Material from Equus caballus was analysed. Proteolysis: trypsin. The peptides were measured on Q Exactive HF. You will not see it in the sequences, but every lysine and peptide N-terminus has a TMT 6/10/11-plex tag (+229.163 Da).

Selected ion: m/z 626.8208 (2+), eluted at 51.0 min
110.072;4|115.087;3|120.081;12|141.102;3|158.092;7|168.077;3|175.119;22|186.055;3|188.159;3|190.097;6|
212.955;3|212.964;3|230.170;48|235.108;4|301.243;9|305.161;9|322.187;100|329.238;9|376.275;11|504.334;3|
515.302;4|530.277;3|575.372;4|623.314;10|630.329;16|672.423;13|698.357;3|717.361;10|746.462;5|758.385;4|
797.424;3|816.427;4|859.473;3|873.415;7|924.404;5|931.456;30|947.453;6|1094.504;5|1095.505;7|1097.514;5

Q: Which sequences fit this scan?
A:
#1 VGEDSVDFR (99%)

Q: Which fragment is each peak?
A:
* 120.08 = imm F
* 158.09 = y1-NH3
* 175.12 = y1
* 230.17 = cleaved tag
* 301.24 = a1
* 305.16 = y2-NH3
* 322.19 = y2
* 329.24 = b1
* 515.30 = b3
* 623.31 = y5
* 630.33 = b4
* 717.36 = b5
* 816.43 = b6
* 924.40 = y8
* 931.46 = b7